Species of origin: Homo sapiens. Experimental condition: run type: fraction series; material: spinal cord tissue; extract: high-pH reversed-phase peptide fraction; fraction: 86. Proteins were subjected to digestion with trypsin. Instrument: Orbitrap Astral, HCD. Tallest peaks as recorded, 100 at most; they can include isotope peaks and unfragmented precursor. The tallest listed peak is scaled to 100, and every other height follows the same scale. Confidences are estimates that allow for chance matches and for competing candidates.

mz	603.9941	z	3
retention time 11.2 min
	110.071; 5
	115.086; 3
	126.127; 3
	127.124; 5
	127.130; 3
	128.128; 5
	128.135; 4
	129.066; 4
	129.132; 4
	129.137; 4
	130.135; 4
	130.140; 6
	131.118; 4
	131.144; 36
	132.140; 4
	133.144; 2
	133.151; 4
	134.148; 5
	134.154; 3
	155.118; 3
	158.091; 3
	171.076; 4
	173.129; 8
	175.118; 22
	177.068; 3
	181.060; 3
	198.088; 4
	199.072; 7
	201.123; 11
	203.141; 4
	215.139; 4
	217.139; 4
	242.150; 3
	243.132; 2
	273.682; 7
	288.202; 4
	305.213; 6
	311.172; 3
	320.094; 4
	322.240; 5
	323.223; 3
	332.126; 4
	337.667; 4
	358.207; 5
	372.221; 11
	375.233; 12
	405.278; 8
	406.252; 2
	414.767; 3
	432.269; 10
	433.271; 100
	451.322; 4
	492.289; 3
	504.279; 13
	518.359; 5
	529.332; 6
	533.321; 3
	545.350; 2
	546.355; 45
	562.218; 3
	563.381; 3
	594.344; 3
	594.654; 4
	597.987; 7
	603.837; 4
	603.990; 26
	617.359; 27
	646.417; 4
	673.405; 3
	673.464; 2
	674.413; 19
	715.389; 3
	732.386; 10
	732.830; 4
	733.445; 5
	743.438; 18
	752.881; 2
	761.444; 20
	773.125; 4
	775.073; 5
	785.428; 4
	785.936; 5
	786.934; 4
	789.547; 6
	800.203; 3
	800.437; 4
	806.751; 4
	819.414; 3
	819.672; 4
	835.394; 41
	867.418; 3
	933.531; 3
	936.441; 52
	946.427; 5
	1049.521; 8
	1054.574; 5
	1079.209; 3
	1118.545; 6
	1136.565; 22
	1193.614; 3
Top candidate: [TMTpro]-QLQSLTCDLESLR (confidence 99%)
Elemental formula: C70[13C]7H133N19[15N]2O26S
Calculated mass: 1808.9627 Da
Precursor mass error: -1.2 ppm
Explained intensity: 75%
Bond coverage: 12 of 12
Protein: Glial fibrillary acidic protein (GFAP, P14136)
Taxon: Homo sapiens
Order taken from the database: none
Peak labels: y1 +R (175.12), y2 +L (288.20), y3 +S (375.23), y4 +E (504.28), y5 +L (617.36), y6 +D (732.39), y7 +C (835.39), y8 +T (936.44), y9 +L (1049.52), y10 +S (1136.57), b1 +[TMTpro]-Q (433.27), b2 +L (546.36), b3 +Q (674.41), b4 +S (761.44), b8 (1193.61), y1-NH3 (158.09), y3-NH3 (358.21), y10-H2O (1118.55), b2-NH3 (529.33), b4-H2O (743.44), a1 (405.28), a2 (518.36), a3 (646.42), a4 (733.45), precursor-H2O+++ (597.99), precursor+++ (603.99), int(SL-CO) (173.13), int(SL) (201.12), int(LT) (215.14), int(LQ) (242.15), int(LE) (243.13), int(CDL) (332.13), whole tag (305.21), tag reporter (126.13), tag reporter (127.12), tag reporter (127.13), tag reporter (128.13), tag reporter (128.14), tag reporter (129.13), tag reporter (129.14), tag reporter (130.14), tag reporter (130.14), tag reporter (131.14), tag reporter (132.14), tag reporter (133.14), tag reporter (133.15), tag reporter (134.15), tag reporter (134.15)